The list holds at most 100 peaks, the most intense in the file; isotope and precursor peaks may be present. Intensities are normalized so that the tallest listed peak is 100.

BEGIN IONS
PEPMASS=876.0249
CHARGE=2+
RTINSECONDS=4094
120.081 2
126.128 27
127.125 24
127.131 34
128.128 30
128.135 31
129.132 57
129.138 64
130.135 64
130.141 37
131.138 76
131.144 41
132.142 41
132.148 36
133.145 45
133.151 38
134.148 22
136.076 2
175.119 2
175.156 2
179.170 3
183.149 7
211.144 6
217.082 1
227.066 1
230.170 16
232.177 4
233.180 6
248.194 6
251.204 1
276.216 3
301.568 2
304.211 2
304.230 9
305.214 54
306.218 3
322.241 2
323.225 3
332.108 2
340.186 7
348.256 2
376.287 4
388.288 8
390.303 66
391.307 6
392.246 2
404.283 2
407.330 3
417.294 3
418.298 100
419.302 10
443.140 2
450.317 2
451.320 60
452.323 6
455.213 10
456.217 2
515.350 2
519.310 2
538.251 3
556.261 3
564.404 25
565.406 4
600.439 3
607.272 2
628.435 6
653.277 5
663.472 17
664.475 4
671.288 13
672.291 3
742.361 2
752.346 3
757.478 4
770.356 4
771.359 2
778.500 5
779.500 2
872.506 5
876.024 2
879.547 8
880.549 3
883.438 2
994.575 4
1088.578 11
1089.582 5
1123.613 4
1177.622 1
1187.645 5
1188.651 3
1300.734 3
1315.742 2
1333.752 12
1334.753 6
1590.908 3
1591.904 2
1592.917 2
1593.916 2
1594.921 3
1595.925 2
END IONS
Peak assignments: {"451.320": "y1 +K(tmtpro)", "564.404": "y2 +I", "663.472": "y3 +V", "778.500": "y4 +D", "879.547": "y5 +T", "994.575": "y6 +D", "1123.613": "y7 +E", "1333.752": "y9 +PL", "418.298": "b1 +(tmtpro)-L", "515.350": "b2 +P", "628.435": "b3 +L", "757.478": "b4 +E", "872.506": "b5 +D", "1088.578": "b7 +TD", "1187.645": "b8 +V", "1300.734": "b9 +I", "1315.742": "y9-18", "390.303": "a1", "600.439": "a3", "876.024": "parent^2", "183.149": "internal PL-28", "211.144": "internal PL", "217.082": "internal DT", "332.108": "internal DTD", "340.186": "internal PLE", "455.213": "internal PLED", "556.261": "internal PLEDT", "671.288": "internal PLEDTD", "305.214": "tag ion", "126.128": "reporter", "127.125": "reporter", "127.131": "reporter", "128.128": "reporter", "128.135": "reporter", "129.132": "reporter", "129.138": "reporter", "130.135": "reporter", "130.141": "reporter", "131.138": "reporter", "131.144": "reporter", "132.142": "reporter", "132.148": "reporter", "133.145": "reporter", "133.151": "reporter", "134.148": "reporter", "306.218": "tag ion 13C", "391.307": "a1 13C", "419.302": "b1 13C", "452.323": "y1 13C", "456.217": "internal PLED 13C", "565.406": "y2 13C", "664.475": "y3 13C", "672.291": "internal PLEDTD 13C", "779.500": "y4 13C", "880.549": "y5 13C", "1089.582": "b7 13C", "1188.651": "b8 13C", "1334.753": "y9 13C"}
Possible sequences:
- (tmtpro)-LPLEDTDVIK(tmtpro) - secure
Theoretical neutral mass: 1750.0373 Da | Precursor mass error: -1.2 ppm | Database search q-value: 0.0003

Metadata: Biological source: Rattus norvegicus. Conditions of this sample: material: whole brain. Peptides were generated by digestion with trypsin. Setup: Orbitrap Fusion, HCD.